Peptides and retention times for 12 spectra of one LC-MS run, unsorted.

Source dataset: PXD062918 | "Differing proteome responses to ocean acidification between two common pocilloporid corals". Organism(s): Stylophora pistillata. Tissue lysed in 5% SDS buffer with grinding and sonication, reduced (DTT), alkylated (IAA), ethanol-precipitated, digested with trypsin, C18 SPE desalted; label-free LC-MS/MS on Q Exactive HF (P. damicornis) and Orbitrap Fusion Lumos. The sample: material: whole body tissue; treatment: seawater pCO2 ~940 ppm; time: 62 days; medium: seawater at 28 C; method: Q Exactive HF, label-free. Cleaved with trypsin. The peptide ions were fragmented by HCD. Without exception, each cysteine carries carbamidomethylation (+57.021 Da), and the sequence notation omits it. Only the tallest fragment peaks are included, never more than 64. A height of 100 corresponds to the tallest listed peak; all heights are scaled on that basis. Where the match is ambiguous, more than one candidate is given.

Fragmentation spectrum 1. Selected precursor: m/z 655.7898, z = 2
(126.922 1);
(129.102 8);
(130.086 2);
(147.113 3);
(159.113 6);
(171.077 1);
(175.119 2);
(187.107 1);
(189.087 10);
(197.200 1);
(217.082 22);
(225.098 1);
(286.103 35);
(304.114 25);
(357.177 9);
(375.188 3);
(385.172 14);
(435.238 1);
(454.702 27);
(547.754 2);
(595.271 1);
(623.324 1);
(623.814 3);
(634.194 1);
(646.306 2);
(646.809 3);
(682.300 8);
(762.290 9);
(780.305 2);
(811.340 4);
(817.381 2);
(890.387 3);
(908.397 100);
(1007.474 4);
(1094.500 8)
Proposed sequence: SESVPESCCKK [firm, 99%]
Matched peaks: y1 at 147.113 | y3 at 435.238 | y4 at 595.271 | y5 at 682.300 | y6 at 811.340 | y7 at 908.397 | y7++ at 454.702 | y8 at 1007.474 | y9 at 1094.500 | y9++ at 547.754 | b2 at 217.082 | b3 at 304.114 | y1-H2O at 129.102 | y1-NH3 at 130.086 | y7-H2O at 890.387 | b3-H2O at 286.103 | b4-H2O at 385.172 | a2 at 189.087 | internal-SV-CO at 159.113 | internal-SV at 187.107 | internal-PESCC at 634.194 | internal-PESCCK at 762.290
Eluted at 1.3 min

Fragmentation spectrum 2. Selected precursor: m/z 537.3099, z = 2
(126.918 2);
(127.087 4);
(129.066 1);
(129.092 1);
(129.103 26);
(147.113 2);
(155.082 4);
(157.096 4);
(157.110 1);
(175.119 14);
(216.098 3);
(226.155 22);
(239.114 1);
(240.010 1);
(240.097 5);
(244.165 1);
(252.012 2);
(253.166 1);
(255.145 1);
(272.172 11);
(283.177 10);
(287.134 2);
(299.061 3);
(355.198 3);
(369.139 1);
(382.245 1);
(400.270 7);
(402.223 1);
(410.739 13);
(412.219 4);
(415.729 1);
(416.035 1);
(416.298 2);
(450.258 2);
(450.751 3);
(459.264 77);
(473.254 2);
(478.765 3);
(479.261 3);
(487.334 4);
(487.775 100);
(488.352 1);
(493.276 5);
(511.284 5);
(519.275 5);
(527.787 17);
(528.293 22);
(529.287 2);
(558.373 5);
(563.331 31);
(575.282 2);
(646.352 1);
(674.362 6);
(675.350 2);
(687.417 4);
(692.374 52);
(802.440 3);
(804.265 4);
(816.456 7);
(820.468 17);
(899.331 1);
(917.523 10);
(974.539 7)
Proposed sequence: VGPKEYKPR [firm, 99%]
Matched peaks: y1 at 175.119 | y2 at 272.172 | y3 at 400.270 | y4 at 563.331 | y5 at 692.374 | y6 at 820.468 | y6++ at 410.739 | y7 at 917.523 | y7++ at 459.264 | y8 at 974.539 | y8++ at 487.775 | b2 at 157.096 | b4 at 382.245 | b5 at 511.284 | b7 at 802.440 | b8++ at 450.258 | y1-H2O at 157.110 | y2-NH3 at 255.145 | y5-NH3 at 675.350 | y6-NH3++ at 402.223 | y7-NH3++ at 450.751 | y8-H2O++ at 478.765 | y8-NH3++ at 479.261 | b5-H2O at 493.276 | a2 at 129.103 | a3 at 226.155 | internal-GP-CO at 127.087 | internal-GP at 155.082 | internal-GPK at 283.177 | internal-PKE at 355.198 | internal-GPKE at 412.219 | internal-PKEYK at 646.352
Eluted at 2.4 min

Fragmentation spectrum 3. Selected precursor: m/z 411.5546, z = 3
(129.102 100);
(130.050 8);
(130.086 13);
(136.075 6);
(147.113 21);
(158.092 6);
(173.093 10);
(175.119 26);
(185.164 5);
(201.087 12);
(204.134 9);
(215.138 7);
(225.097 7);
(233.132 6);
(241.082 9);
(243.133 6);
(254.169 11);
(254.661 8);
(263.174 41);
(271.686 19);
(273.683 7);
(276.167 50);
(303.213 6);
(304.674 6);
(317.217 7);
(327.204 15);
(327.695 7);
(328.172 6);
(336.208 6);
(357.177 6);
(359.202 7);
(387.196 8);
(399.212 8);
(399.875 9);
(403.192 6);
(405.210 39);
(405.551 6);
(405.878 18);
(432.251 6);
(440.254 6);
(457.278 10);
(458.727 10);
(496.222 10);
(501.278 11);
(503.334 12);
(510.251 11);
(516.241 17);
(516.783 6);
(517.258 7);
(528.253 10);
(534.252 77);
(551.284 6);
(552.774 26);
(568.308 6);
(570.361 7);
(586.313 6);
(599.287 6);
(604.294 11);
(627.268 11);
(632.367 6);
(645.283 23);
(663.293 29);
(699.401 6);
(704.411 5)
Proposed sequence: KKAELEEETR [firm, 99%]
Matched peaks: y1 at 175.119 | y2 at 276.167 | y3 at 405.210 | y4 at 534.252 | y5 at 663.293 | b2++ at 129.102 | b4 at 457.278 | b5 at 570.361 | b6 at 699.401 | y1-NH3 at 158.092 | y3-H2O at 387.196 | y4-H2O at 516.241 | y5-H2O at 645.283 | b4-NH3 at 440.254 | p-H2O+++ at 405.551 | p-NH3+++ at 405.878 | internal-AE-CO at 173.093 | internal-AE at 201.087 | internal-EL-CO at 215.138 | internal-EL at 243.133
Eluted at 0.6 min

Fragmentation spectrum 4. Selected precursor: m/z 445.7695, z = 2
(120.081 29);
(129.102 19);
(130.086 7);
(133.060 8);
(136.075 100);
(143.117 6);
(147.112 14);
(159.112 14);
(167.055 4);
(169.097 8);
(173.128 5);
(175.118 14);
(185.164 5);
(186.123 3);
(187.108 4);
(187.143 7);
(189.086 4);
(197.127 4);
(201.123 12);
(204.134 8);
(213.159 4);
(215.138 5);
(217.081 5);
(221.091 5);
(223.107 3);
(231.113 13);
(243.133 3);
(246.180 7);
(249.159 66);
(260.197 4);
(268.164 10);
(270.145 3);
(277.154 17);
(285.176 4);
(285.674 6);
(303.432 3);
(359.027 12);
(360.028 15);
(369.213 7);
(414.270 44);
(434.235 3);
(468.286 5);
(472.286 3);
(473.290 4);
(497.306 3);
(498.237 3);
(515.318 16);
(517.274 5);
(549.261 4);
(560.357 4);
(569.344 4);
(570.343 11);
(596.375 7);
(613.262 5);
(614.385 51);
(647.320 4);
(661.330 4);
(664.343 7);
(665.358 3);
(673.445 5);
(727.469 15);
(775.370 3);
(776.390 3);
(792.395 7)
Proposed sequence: YLVTPAVK [firm, 99%]
Matched peaks: y1 at 147.112 | y2 at 246.180 | y4 at 414.270 | y5 at 515.318 | y6 at 614.385 | y7 at 727.469 | b2 at 277.154 | y1-H2O at 129.102 | y1-NH3 at 130.086 | y5-H2O at 497.306 | y6-H2O at 596.375 | a2 at 249.159 | internal-PA at 169.097 | internal-VT-CO at 173.128 | internal-LV-CO at 185.164 | internal-VT at 201.123 | internal-LV at 213.159 | internal-PAV at 268.164 | internal-TPA at 270.145 | internal-VTPA at 369.213 | immonium Y at 136.075
Eluted at 24.6 min

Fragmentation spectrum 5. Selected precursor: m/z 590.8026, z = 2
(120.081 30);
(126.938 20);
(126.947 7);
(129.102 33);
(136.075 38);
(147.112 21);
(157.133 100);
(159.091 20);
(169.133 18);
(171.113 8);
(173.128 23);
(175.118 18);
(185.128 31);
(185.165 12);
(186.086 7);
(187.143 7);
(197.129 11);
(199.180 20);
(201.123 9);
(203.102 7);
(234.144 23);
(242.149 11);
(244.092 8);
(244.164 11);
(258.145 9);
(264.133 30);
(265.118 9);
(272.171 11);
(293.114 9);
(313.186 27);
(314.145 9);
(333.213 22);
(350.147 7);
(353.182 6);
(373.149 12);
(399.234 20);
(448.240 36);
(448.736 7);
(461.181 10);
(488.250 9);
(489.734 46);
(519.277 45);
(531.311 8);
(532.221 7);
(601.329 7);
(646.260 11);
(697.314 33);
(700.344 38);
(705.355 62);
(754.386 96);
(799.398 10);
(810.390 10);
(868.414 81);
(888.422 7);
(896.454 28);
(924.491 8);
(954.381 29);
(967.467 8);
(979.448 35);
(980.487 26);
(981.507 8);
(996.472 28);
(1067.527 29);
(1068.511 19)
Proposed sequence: ALQYWADVSK [firm, 99%]
Matched peaks: y1 at 147.112 | y2 at 234.144 | y3 at 333.213 | y4 at 448.240 | y5 at 519.277 | y6 at 705.355 | y6++ at 353.182 | y7 at 868.414 | y8 at 996.472 | b2 at 185.128 | b3 at 313.186 | y1-H2O at 129.102 | y8-NH3 at 979.448 | y8-H2O++ at 489.734 | a2 at 157.133 | internal-LQ at 242.149 | internal-YW at 350.147 | internal-WAD at 373.149 | immonium Y at 136.075 | immonium W at 159.091
Eluted at 33.7 min

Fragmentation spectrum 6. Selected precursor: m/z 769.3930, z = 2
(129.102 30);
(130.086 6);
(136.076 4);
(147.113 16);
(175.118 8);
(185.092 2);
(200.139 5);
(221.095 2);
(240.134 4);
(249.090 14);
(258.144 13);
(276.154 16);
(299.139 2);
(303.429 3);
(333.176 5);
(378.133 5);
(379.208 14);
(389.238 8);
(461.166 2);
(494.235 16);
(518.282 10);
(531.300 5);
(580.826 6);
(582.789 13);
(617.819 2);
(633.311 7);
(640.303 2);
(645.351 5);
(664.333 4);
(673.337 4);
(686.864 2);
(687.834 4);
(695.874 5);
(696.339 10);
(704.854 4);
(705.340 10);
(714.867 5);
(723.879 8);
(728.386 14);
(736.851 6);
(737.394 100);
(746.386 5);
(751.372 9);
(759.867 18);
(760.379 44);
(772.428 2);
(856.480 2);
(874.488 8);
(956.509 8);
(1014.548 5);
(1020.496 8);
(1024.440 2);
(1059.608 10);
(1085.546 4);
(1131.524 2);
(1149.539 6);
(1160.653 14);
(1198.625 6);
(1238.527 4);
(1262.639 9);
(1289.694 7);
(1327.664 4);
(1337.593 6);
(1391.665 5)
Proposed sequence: M[Oxidation]TETGKKLDEIEK [firm, 99%]
Matched peaks: y1 at 147.113 | y2 at 276.154 | y3 at 389.238 | y4 at 518.282 | y5 at 633.311 | y6 at 746.386 | y7 at 874.488 | y9 at 1059.608 | y10 at 1160.653 | y10++ at 580.826 | y11 at 1289.694 | y11++ at 645.351 | y12++ at 695.874 | b2 at 249.090 | b3 at 378.133 | b9 at 1020.496 | b10 at 1149.539 | b11 at 1262.639 | b12 at 1391.665 | b12++ at 696.339 | y1-H2O at 129.102 | y1-NH3 at 130.086 | y2-H2O at 258.144 | y6-H2O at 728.386 | y7-H2O at 856.480 | y12-H2O++ at 686.864 | b2-CH4SO at 185.092 | b4-H2O at 461.166 | b9-CH4SO at 956.509 | b10-CH4SO at 1085.546 | b10-H2O at 1131.524 | b11-CH4SO at 1198.625 | b12-CH4SO at 1327.664 | b12-NH3++ at 687.834 | a2 at 221.095 | p-CH4SO++ at 737.394 | p-H2O++ at 760.379
Eluted at 6.4 min

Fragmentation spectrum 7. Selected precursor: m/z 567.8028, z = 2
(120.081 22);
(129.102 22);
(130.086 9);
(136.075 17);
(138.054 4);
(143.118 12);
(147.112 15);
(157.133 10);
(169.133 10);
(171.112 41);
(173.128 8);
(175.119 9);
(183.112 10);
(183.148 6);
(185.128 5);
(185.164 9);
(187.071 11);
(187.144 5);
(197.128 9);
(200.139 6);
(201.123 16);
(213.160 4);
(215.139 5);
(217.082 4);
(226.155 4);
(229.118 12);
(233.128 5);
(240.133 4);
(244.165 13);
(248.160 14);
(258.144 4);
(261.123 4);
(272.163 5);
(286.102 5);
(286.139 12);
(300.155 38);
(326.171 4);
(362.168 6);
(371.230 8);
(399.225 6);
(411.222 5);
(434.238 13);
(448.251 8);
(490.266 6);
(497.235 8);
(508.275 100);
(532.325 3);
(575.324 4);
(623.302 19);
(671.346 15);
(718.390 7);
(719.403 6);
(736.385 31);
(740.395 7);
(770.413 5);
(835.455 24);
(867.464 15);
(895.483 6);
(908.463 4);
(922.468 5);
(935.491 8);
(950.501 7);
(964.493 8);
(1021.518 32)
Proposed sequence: LGEVLDPYTK [good, 90%]
Matched peaks: y1 at 147.112 | y2 at 248.160 | y3 at 411.222 | y4 at 508.275 | y5 at 623.302 | y6 at 736.385 | y7 at 835.455 | y8 at 964.493 | y9 at 1021.518 | b2 at 171.112 | b3 at 300.155 | b4 at 399.225 | y1-H2O at 129.102 | y1-NH3 at 130.086 | y4-H2O at 490.266 | a2 at 143.118 | a3 at 272.163 | a4 at 371.230 | internal-VL-CO at 185.164 | internal-GE at 187.071 | internal-EV-CO at 201.123 | internal-VL at 213.160 | internal-EV at 229.118 | internal-PY-CO at 233.128 | internal-PY at 261.123 | internal-GEV at 286.139 | internal-LDP at 326.171 | internal-PYT at 362.168 | immonium Y at 136.075
Eluted at 33.7 min

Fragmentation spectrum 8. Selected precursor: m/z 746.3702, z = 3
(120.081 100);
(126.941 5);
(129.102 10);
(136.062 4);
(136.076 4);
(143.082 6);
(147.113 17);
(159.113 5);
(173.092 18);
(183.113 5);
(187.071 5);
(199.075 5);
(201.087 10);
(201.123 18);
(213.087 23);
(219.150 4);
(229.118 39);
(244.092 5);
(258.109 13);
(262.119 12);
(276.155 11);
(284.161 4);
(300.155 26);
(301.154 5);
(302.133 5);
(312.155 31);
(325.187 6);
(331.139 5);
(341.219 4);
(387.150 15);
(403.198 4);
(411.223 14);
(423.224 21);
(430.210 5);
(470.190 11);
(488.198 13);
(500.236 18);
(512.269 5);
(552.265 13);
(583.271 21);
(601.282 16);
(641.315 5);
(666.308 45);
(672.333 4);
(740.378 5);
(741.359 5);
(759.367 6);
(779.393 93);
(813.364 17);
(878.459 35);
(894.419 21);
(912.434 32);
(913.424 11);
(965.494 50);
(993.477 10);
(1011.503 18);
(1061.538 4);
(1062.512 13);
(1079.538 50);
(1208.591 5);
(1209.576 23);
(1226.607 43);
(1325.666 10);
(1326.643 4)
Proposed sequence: IDAAETPDVVFNSVLNEFEK [firm, 99%]
Matched peaks: y1 at 147.113 | y2 at 276.155 | y3 at 423.224 | y4 at 552.265 | y5 at 666.308 | y6 at 779.393 | y7 at 878.459 | y8 at 965.494 | y9 at 1079.538 | y10 at 1226.607 | y11 at 1325.666 | y19++ at 1062.512 | b2 at 229.118 | b3 at 300.155 | b5 at 500.236 | b6 at 601.282 | b8 at 813.364 | b9 at 912.434 | b10 at 1011.503 | y1-H2O at 129.102 | y9-H2O at 1061.538 | y10-H2O at 1208.591 | y10-NH3 at 1209.576 | b6-H2O at 583.271 | b9-H2O at 894.419 | b10-H2O at 993.477 | a2 at 201.123 | internal-AA at 143.082 | internal-AE-CO at 173.092 | internal-DA at 187.071 | internal-AE at 201.087 | internal-PD at 213.087 | internal-NE at 244.092 | internal-DAA at 258.109 | internal-FN at 262.119 | internal-AET at 302.133 | internal-PDV at 312.155 | internal-DAAE at 387.150 | internal-PDVV at 411.223 | internal-PDVVFN at 672.333 | immonium F at 120.081
Eluted at 78.2 min

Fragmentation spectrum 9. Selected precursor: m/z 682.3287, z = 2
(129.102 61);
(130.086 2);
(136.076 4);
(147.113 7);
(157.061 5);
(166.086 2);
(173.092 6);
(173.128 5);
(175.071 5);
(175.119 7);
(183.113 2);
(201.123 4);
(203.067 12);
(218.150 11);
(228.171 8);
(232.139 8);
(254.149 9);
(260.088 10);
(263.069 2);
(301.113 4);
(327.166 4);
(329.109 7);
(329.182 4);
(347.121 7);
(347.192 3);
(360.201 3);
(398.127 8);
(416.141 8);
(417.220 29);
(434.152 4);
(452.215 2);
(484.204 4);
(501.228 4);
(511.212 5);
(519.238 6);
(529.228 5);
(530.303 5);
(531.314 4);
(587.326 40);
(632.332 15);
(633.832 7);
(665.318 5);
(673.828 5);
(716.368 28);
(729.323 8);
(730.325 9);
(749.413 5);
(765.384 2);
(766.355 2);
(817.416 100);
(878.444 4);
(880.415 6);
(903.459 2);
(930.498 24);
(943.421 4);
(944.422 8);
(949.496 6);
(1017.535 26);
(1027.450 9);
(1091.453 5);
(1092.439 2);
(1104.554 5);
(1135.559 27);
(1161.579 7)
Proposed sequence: SDGSSITEGIGQGR [firm, 99%]
Matched peaks: y1 at 175.119 | y2 at 232.139 | y3 at 360.201 | y4 at 417.220 | y5 at 530.303 | y6 at 587.326 | y7 at 716.368 | y8 at 817.416 | y9 at 930.498 | y10 at 1017.535 | y11 at 1104.554 | y12 at 1161.579 | b2 at 203.067 | b3 at 260.088 | b4 at 347.121 | b5 at 434.152 | b4-H2O at 329.109 | b5-H2O at 416.141 | b6-H2O at 529.228 | a2 at 175.071 | internal-SI-CO at 173.128 | internal-SI-H2O at 183.113 | internal-SI at 201.123
Likely co-fragmented peptide: VKGEAEAFAIEAK/2 at m/z 681.87, with y1 at 147.113 | y2 at 218.150 | b2 at 228.171 | y3 at 347.192 | y5 at 531.314 | y7 at 749.413 | b9 at 903.459 | y9 at 949.496 | y11 at 1135.559
Eluted at 20.4 min

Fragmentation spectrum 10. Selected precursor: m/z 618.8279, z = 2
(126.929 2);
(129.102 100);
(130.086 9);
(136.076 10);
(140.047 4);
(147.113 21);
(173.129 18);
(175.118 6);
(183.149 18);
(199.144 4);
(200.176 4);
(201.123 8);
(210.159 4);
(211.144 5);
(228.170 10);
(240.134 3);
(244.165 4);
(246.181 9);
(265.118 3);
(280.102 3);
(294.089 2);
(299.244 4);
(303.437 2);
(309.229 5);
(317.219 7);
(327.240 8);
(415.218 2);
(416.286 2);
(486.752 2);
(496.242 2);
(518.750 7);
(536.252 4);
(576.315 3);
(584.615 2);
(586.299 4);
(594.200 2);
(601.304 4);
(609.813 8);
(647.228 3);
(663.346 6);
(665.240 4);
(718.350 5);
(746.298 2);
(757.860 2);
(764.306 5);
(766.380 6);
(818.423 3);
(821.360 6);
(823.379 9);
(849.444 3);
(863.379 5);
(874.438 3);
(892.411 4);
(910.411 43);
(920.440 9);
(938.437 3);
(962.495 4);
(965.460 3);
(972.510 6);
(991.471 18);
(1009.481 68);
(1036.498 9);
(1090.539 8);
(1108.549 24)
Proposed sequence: KVVSCSCVAVK [firm, 99%]
Matched peaks: y1 at 147.113 | y2 at 246.181 | y3 at 317.219 | y4 at 416.286 | y5 at 576.315 | y6 at 663.346 | y7 at 823.379 | y8 at 910.411 | y9 at 1009.481 | y10 at 1108.549 | b2 at 228.170 | b3 at 327.240 | b7 at 821.360 | b8 at 920.440 | b9 at 991.471 | b9++ at 496.242 | b10 at 1090.539 | y1-H2O at 129.102 | y1-NH3 at 130.086 | b2-H2O at 210.159 | b2-NH3 at 211.144 | b3-H2O at 309.229 | a2 at 200.176 | a3 at 299.244 | internal-VV at 199.144
Eluted at 8.0 min

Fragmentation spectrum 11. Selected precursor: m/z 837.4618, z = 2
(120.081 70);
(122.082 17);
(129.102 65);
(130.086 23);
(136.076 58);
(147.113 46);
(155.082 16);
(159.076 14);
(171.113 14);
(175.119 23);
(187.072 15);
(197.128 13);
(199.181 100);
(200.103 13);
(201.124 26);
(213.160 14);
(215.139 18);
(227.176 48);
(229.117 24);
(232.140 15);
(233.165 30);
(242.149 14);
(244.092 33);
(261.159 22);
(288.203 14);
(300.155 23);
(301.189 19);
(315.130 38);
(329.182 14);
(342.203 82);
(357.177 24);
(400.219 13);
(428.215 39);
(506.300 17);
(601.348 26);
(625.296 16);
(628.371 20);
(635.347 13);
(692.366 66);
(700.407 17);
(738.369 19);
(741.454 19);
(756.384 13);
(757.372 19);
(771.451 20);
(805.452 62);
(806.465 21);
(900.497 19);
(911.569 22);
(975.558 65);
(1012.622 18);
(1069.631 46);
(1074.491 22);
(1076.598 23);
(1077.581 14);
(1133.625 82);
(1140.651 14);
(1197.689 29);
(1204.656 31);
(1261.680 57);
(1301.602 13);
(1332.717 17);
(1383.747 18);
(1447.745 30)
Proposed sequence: ILDAGAGTGIIGEM[Oxidation]LVK [firm, 99%]
Matched peaks: y1 at 147.113 | y4 at 506.300 | y5 at 635.347 | y6 at 692.366 | y7 at 805.452 | y9 at 975.558 | y10 at 1076.598 | y11 at 1133.625 | y12 at 1204.656 | y13 at 1261.680 | y14 at 1332.717 | y15 at 1447.745 | b2 at 227.176 | b3 at 342.203 | b9 at 756.384 | y1-H2O at 129.102 | y1-NH3 at 130.086 | y6-CH4SO at 628.371 | y7-CH4SO at 741.454 | y11-CH4SO at 1069.631 | y13-CH4SO at 1197.689 | y15-CH4SO at 1383.747 | b9-H2O at 738.369 | a2 at 199.181 | internal-GT at 159.076 | internal-GI at 171.113 | internal-DA at 187.072 | internal-AGA at 200.103 | internal-LD-CO at 201.124 | internal-LV at 213.160 | internal-LD at 229.117 | internal-DAG at 244.092 | internal-LDA at 300.155 | internal-DAGA at 315.130 | internal-GTGI at 329.182 | internal-LDAG at 357.177
Eluted at 57.2 min

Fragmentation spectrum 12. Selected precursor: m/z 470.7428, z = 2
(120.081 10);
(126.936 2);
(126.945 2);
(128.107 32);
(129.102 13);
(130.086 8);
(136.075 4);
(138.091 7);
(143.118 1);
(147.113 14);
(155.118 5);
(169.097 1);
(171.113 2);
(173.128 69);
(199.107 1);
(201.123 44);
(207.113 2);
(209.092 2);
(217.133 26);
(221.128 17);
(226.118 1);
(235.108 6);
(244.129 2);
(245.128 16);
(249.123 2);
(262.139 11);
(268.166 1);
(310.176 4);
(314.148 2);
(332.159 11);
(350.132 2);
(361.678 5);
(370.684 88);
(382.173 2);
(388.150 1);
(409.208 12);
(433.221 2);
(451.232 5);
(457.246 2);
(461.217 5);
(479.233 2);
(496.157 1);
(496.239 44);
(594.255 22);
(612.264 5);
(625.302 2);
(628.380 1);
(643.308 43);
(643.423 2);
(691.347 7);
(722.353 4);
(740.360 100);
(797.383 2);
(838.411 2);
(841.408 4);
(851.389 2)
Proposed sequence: VTPFSFDK [firm, 99%]
Matched peaks: y1 at 147.113 | y2 at 262.139 | y3 at 409.208 | y4 at 496.239 | y5 at 643.308 | y6 at 740.360 | y6++ at 370.684 | y7 at 841.408 | b2 at 201.123 | y1-H2O at 129.102 | y1-NH3 at 130.086 | y2-H2O at 244.129 | y5-H2O at 625.302 | y6-H2O at 722.353 | y6-H2O++ at 361.678 | a2 at 173.128 | internal-TP-CO at 171.113 | internal-TP at 199.107 | internal-FS-CO at 207.113 | internal-PF-CO at 217.133 | internal-FS at 235.108 | internal-PF at 245.128 | internal-PFS-H2O at 314.148 | internal-PFS at 332.159 | internal-SFD at 350.132 | internal-FSF at 382.173 | internal-PFSFD at 594.255 | immonium F at 120.081
Eluted at 33.0 min